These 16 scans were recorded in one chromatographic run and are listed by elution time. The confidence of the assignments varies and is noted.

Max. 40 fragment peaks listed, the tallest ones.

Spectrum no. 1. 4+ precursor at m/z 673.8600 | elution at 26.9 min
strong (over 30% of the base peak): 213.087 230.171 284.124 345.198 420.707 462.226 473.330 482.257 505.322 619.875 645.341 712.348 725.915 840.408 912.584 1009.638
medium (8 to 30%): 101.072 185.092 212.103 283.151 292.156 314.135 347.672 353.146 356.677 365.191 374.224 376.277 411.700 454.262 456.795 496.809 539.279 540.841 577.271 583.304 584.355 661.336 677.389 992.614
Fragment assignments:
376.277,y1
473.330,y2
912.584,y6
456.795,y6^2+
1009.638,y7
505.322,y7^2+
540.841,y8^2+
584.355,y9^2+
619.875,y10^2+
677.389,y11^2+
725.915,y12^2+
345.198,b1
482.257,b2
583.304,b3
292.156,b3^2+
712.348,b4
356.677,b4^2+
840.408,b5
420.707,b5^2+
992.614,y7-NH3
496.809,y7-NH3^2+
283.151,b3-H2O^2+
347.672,b4-H2O^2+
411.700,b5-H2O^2+
462.226,b6-H2O^2+
577.271,b8-H2O^2+
454.262,a2
185.092,internal PS
213.087,internal PD
284.124,internal APD
101.072,imm. Q
230.171,whole tag
Proposed peptides:
#1 (tmt)-DHTEQTETAPDASAPPSVRPK(tmt), fairly confident, 90%
Modified residues: a TMT 6/10/11-plex tag on the N-terminus and a TMT 6/10/11-plex tag on K21
Calculated mass: 2691.3870 Da
Precursor mass error: +8.9 ppm
Bonds covered: 14 of 20
Observed mass: 2691.411 Da

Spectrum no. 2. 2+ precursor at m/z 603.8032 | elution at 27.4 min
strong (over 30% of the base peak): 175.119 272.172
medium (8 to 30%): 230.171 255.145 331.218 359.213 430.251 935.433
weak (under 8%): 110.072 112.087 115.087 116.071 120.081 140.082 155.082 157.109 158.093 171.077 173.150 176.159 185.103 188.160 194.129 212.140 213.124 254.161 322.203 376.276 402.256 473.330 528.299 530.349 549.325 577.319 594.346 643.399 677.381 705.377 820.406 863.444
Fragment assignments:
175.119,y1
272.172,y2
359.213,b1
430.251,b2
577.319,b3
705.377,b4
820.406,b5
935.433,b6
157.109,y1-H2O
158.093,y1-NH3
254.161,y2-H2O
255.145,y2-NH3
331.218,a1
402.256,a2
549.325,a3
677.381,a4
112.087,imm. R-NH3
120.081,imm. F
230.171,whole tag
Proposed peptides:
#1 (tmt)-EAFQDDPR, confident, 99%
Modified residues: a TMT 6/10/11-plex tag on the N-terminus
Calculated mass: 1205.5880 Da
Precursor mass error: +3.2 ppm
Bonds covered: 7 of 7
Observed mass: 1205.592 Da

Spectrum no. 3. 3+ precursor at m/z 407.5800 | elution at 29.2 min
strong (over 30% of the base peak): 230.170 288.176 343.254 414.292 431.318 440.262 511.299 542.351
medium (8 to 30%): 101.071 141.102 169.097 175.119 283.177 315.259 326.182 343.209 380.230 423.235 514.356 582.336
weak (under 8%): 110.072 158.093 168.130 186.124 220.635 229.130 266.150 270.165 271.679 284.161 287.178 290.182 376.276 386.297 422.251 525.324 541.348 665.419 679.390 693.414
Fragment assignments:
175.119,y1
343.209,y3
440.262,y4
220.635,y4^2+
511.299,y5
582.336,y6
679.390,y7
343.254,b1
414.292,b2
542.351,b3
158.093,y1-NH3
229.130,y2-NH3
326.182,y3-NH3
422.251,y4-H2O
423.235,y4-NH3
525.324,b3-NH3
693.414,b5-NH3
315.259,a1
386.297,a2
514.356,a3
141.102,internal PA-CO
169.097,internal PA
266.150,internal APP
101.071,imm. Q
230.170,whole tag
Proposed peptides:
#1 (tmt)-IAQPAAPPAR, fairly confident, 90%
Modified residues: a TMT 6/10/11-plex tag on the N-terminus
Calculated mass: 1219.7240 Da
Precursor mass error: -4.8 ppm
Bonds covered: 8 of 9
Observed mass: 1219.718 Da

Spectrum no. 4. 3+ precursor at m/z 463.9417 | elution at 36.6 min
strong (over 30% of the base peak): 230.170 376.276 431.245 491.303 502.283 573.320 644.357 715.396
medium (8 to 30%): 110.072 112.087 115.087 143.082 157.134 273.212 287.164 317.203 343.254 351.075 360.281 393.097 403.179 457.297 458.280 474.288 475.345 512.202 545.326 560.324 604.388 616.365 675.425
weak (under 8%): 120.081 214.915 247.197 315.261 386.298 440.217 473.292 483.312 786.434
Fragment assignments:
376.276,y1
491.303,y2
604.388,y3
675.425,y4
317.203,b1
431.245,b2
502.283,b3
573.320,b4
644.357,b5
715.396,b6
786.434,b7
473.292,y2-H2O
474.288,a3
545.326,a4
616.365,a5
115.087,internal AA-CO
143.082,internal AA
230.170,whole tag
Proposed peptides:
#1 (tmt)-SNAAAAALDK(tmt), confident, 99%
Modified residues: a TMT 6/10/11-plex tag on the N-terminus and a TMT 6/10/11-plex tag on K10
Calculated mass: 1388.8029 Da
Precursor mass error: +0.2 ppm
Bonds covered: 9 of 9
Observed mass: 1388.803 Da

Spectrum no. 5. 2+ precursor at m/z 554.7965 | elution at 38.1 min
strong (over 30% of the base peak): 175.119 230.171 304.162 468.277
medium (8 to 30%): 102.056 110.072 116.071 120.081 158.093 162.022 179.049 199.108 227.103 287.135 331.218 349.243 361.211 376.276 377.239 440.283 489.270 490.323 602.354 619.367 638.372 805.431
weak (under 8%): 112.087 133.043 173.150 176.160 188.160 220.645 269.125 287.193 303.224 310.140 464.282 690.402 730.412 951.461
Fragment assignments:
175.119,y1
304.162,y2
310.140,y5^2+
377.239,b1
490.323,b2
619.367,b3
690.402,b4
805.431,b5
158.093,y1-NH3
287.135,y2-NH3
349.243,a1
102.056,imm. E
112.087,imm. R-NH3
120.081,imm. F
230.171,whole tag
Proposed peptides:
#1 (tmt)-FLEADER, confident, 99%
Modified residues: a TMT 6/10/11-plex tag on the N-terminus
Calculated mass: 1107.5763 Da
Precursor mass error: +1.9 ppm
Bonds covered: 6 of 6
Observed mass: 1107.578 Da

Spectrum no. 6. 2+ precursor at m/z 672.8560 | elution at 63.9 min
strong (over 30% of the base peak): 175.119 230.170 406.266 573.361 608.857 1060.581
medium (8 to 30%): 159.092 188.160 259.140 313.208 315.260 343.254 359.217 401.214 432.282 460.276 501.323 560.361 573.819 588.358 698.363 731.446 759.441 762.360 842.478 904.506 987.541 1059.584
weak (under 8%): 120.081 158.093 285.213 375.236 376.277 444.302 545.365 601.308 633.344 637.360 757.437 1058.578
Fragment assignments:
175.119,y1
375.236,y3
637.360,b3
158.093,y1-NH3
259.140,y2-NH3
757.437,y6-CH4SO
904.506,y7-CH4SO
460.276,b2-CH4SO
573.361,b3-CH4SO
759.441,b4-CH4SO
120.081,imm. F
159.092,imm. W
230.170,whole tag
Proposed peptides:
#1 (tmt)-M(ox)FLWM(ox)VTR, fairly confident, 90%
Modified residues: a TMT 6/10/11-plex tag on the N-terminus, oxidation on M1 and oxidation on M5
Calculated mass: 1343.6933 Da
Precursor mass error: +3.1 ppm
Bonds covered: 3 of 7
Observed mass: 1343.697 Da

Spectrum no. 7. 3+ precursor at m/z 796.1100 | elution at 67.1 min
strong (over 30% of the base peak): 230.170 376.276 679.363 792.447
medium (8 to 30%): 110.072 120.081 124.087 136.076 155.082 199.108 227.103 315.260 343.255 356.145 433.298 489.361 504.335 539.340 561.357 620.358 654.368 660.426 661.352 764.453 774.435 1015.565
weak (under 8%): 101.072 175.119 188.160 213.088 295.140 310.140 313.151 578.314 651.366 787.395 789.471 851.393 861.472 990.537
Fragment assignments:
376.276,y1
433.298,y2
504.335,y3
561.357,y4
660.426,y5
789.471,y6
1015.565,y8
578.314,b3
679.363,b4
792.447,b5
661.352,b4-H2O
774.435,b5-H2O
651.366,a4
764.453,a5
155.082,internal PG
199.108,internal PE-CO
227.103,internal PE
295.140,internal PSQ-H2O
313.151,internal PSQ
356.145,internal PEE
101.072,imm. Q
120.081,imm. F
230.170,whole tag
Proposed peptides:
#1 (tmt)-NSFTIPSQPGIPEEVGAGK(tmt), confident, 99%
Modified residues: a TMT 6/10/11-plex tag on the N-terminus and a TMT 6/10/11-plex tag on K19
Calculated mass: 2385.2946 Da
Precursor mass error: +5.7 ppm
Bonds covered: 10 of 18
Observed mass: 2385.308 Da

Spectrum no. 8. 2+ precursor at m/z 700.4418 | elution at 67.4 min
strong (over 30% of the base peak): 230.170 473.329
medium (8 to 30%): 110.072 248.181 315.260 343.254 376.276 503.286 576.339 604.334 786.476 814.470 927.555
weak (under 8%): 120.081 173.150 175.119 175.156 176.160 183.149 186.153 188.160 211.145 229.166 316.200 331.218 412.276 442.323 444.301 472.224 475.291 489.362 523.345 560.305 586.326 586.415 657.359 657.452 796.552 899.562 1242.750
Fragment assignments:
376.276,y1
473.329,y2
586.415,y3
796.552,y5
343.254,b1
503.286,b2
604.334,b3
814.470,b5
927.555,b6
586.326,b3-H2O
315.260,a1
475.291,a2
576.339,a3
786.476,a5
899.562,a6
183.149,internal PL-CO
211.145,internal PL
472.224,internal C(cam)TPL
230.170,whole tag
Proposed peptides:
#1 (tmt)-LC(cam)TPLLPK(tmt), confident, 99%
Modified residues: a TMT 6/10/11-plex tag on the N-terminus, carbamidomethylation on C2 and a TMT 6/10/11-plex tag on K8
Calculated mass: 1398.8674 Da
Precursor mass error: +1.1 ppm
Bonds covered: 6 of 7
Observed mass: 1398.869 Da

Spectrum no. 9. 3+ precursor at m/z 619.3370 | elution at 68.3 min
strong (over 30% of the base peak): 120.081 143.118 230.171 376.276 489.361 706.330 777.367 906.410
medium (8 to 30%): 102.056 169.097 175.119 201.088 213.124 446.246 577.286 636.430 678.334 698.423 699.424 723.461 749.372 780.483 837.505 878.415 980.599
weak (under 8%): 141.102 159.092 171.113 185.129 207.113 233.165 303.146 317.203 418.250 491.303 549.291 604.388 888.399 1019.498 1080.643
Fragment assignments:
376.276,y1
489.361,y2
636.430,y3
723.461,y4
780.483,y5
837.505,y6
317.203,b1
446.246,b2
577.286,b3
706.330,b4
777.367,b5
906.410,b6
1019.498,b7
888.399,b6-H2O
418.250,a2
549.291,a3
678.334,a4
749.372,a5
878.415,a6
143.118,internal LG-CO
171.113,internal LG
201.088,internal EA
102.056,imm. E
120.081,imm. F
230.171,whole tag
Proposed peptides:
#1 (tmt)-SEMEAELGGSFIK(tmt), confident, 99%
Modified residues: a TMT 6/10/11-plex tag on the N-terminus and a TMT 6/10/11-plex tag on K13
Calculated mass: 1854.9803 Da
Precursor mass error: +4.8 ppm
Bonds covered: 12 of 12
Observed mass: 1854.989 Da

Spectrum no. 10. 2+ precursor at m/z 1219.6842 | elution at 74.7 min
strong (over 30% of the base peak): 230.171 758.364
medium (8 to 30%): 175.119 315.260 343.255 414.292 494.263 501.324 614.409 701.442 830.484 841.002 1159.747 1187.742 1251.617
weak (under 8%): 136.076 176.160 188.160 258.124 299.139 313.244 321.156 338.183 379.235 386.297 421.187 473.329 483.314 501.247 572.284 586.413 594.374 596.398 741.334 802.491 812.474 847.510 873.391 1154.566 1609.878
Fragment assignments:
175.119,y1
338.183,y2
501.247,y3
572.284,y4
758.364,y5
873.391,y6
1154.566,y9
1251.617,y10
343.255,b1
414.292,b2
501.324,b3
614.409,b4
701.442,b5
830.484,b6
1187.742,b7
841.002,b12^2+
321.156,y2-NH3
741.334,y5-NH3
483.314,b3-H2O
596.398,b4-H2O
812.474,b6-H2O
315.260,a1
386.297,a2
473.329,a3
586.413,a4
802.491,a6
1159.747,a7
258.124,internal WA
379.235,internal PPAI
421.187,internal WAY
494.263,internal PPAID
136.076,imm. Y
230.171,whole tag
Proposed peptides:
#1 (tmt)-LASLSEK(tmt)PPAIDWAYYR, confident, 99%
Modified residues: a TMT 6/10/11-plex tag on the N-terminus and a TMT 6/10/11-plex tag on K7
Calculated mass: 2437.3411 Da
Precursor mass error: +5.2 ppm
Bonds covered: 14 of 16
Observed mass: 2437.354 Da

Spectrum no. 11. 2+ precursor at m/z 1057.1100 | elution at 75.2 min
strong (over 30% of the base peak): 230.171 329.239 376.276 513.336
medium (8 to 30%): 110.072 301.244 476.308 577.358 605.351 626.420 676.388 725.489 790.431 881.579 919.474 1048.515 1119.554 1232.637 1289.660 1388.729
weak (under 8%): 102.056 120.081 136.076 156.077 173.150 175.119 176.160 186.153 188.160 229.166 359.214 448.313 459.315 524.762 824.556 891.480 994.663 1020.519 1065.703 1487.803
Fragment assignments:
376.276,y1
513.336,y2
626.420,y3
725.489,y4
824.556,y5
881.579,y6
994.663,y7
1065.703,y8
329.239,b1
476.308,b2
605.351,b3
676.388,b4
790.431,b5
919.474,b6
1048.515,b7
1119.554,b8
1232.637,b9
1289.660,b10
1388.729,b11
1487.803,b12
301.244,a1
448.313,a2
577.358,a3
891.480,a6
1020.519,a7
102.056,imm. E
110.072,imm. H
120.081,imm. F
230.171,whole tag
Proposed peptides:
#1 (tmt)-VFEANEEALGVVLHK(tmt), confident, 99%
Modified residues: a TMT 6/10/11-plex tag on the N-terminus and a TMT 6/10/11-plex tag on K15
Calculated mass: 2112.1985 Da
Precursor mass error: +3.3 ppm
Bonds covered: 14 of 14
Observed mass: 2112.205 Da

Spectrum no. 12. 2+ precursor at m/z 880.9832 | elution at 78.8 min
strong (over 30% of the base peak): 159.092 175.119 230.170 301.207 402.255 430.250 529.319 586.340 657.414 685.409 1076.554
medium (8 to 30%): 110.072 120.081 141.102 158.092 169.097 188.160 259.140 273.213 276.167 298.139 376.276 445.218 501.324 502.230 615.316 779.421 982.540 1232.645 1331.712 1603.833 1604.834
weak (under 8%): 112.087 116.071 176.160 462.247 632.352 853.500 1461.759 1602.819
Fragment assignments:
175.119,y1
276.167,y2
462.247,y3
632.352,y5
779.421,y6
1076.554,y9
1232.645,y11
1331.712,y12
301.207,b1
430.250,b2
529.319,b3
586.340,b4
685.409,b5
853.500,b7
982.540,b8
158.092,y1-NH3
259.140,y2-NH3
445.218,y3-NH3
273.213,a1
402.255,a2
501.324,a3
657.414,a5
141.102,internal PA-CO
169.097,internal PA
298.139,internal PAE
502.230,internal PAEFG
615.316,internal PAEFGI
112.087,imm. R-NH3
120.081,imm. F
159.092,imm. W
230.170,whole tag
Proposed peptides:
#1 (tmt)-AEVGVPAEFGIWTR, confident, 99%
Modified residues: a TMT 6/10/11-plex tag on the N-terminus
Calculated mass: 1759.9460 Da
Precursor mass error: +3.3 ppm
Bonds covered: 11 of 13
Observed mass: 1759.952 Da

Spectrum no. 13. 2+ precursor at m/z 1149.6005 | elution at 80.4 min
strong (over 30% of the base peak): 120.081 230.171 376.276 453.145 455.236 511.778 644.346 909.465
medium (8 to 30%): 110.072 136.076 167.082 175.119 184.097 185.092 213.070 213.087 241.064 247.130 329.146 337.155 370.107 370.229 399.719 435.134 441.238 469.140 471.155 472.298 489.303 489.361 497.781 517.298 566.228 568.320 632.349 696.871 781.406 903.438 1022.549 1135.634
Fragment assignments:
376.276,y1
489.361,y2
370.229,b2-CH4SO
517.298,b3-CH4SO
120.081,imm. F
230.171,whole tag
Proposed peptides:
#1 (tmt)-M(ox)GFPSNIVDSAAENMIK(tmt), tentative, 50%
#2 (tmt)-MGFPSNIVDSAAENM(ox)IK(tmt), doubtful, 5%
Localization is not certain.
Observed mass: 2297.186 Da

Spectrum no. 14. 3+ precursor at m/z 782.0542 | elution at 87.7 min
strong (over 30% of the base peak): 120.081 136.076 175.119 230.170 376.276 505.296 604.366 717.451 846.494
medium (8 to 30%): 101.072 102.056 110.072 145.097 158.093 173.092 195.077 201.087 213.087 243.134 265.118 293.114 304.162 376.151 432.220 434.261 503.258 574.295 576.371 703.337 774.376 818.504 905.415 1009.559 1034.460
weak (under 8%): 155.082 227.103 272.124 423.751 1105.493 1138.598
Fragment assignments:
175.119,y1
304.162,y2
432.220,y3
503.258,y4
574.295,y5
703.337,y6
774.376,y7
905.415,y8
1034.460,y9
1105.493,y10
434.261,b2
505.296,b3
604.366,b4
717.451,b5
846.494,b6
1009.559,b7
1138.598,b8
158.093,y1-NH3
576.371,a4
145.097,internal TA-CO
155.082,internal TA-H2O
173.092,internal TA
201.087,internal AE
243.134,internal LE
265.118,internal EY-CO
272.124,internal AEA
293.114,internal EY
101.072,imm. Q
102.056,imm. E
120.081,imm. F
136.076,imm. Y
230.170,whole tag
Proposed peptides:
#1 (tmt)-GFAVLEYETAEMAEAAQER, confident, 99%
Modified residues: a TMT 6/10/11-plex tag on the N-terminus
Calculated mass: 2343.1256 Da
Precursor mass error: +6.5 ppm
Bonds covered: 17 of 18
Observed mass: 2343.141 Da

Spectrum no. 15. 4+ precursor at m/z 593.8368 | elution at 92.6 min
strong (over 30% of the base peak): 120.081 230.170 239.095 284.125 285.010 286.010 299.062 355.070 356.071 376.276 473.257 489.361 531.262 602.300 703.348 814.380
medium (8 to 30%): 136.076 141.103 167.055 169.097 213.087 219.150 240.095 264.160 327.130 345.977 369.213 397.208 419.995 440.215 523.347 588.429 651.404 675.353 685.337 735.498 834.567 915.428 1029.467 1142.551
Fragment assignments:
376.276,y1
489.361,y2
588.429,y3
735.498,y4
834.567,y5
531.262,b3
602.300,b4
703.348,b5
915.428,b7
1029.467,b8
1142.551,b9
685.337,b5-H2O
675.353,a5
284.125,internal PAD
327.130,internal PDN
397.208,internal IPAD
440.215,internal PDNI
120.081,imm. F
230.170,whole tag
Proposed peptides:
#1 (tmt)-EGDATPDNIPADIVFVLK(tmt), confident, 99%
Modified residues: a TMT 6/10/11-plex tag on the N-terminus and a TMT 6/10/11-plex tag on K18
Calculated mass: 2371.3041 Da
Precursor mass error: +5.9 ppm
Bonds covered: 11 of 17
Observed mass: 2371.318 Da

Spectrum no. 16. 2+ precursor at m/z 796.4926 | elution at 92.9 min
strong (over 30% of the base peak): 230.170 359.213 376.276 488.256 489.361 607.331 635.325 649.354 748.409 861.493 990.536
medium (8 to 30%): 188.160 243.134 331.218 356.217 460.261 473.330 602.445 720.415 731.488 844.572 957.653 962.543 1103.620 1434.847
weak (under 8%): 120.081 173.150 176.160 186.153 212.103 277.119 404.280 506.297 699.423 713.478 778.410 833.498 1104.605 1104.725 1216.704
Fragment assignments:
376.276,y1
489.361,y2
602.445,y3
731.488,y4
844.572,y5
957.653,y6
1104.725,y7
359.213,b1
488.256,b2
635.325,b3
748.409,b4
861.493,b5
990.536,b6
1103.620,b7
1216.704,b8
713.478,y4-H2O
331.218,a1
460.261,a2
607.331,a3
720.415,a4
833.498,a5
962.543,a6
243.134,internal LE
277.119,internal EF
356.217,internal ILE
120.081,imm. F
230.170,whole tag
Proposed peptides:
#1 (tmt)-EEFILEILK(tmt), confident, 99%
Modified residues: a TMT 6/10/11-plex tag on the N-terminus and a TMT 6/10/11-plex tag on K9
Calculated mass: 1590.9638 Da
Precursor mass error: +4.3 ppm
Bonds covered: 8 of 8
Observed mass: 1590.971 Da

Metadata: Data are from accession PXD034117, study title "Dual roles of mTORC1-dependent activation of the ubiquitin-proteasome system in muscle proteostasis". Species of origin: Mus musculus. Conditions of this sample: material: skeletal muscle. For digestion, trypsin was used. The data come from Q Exactive HF.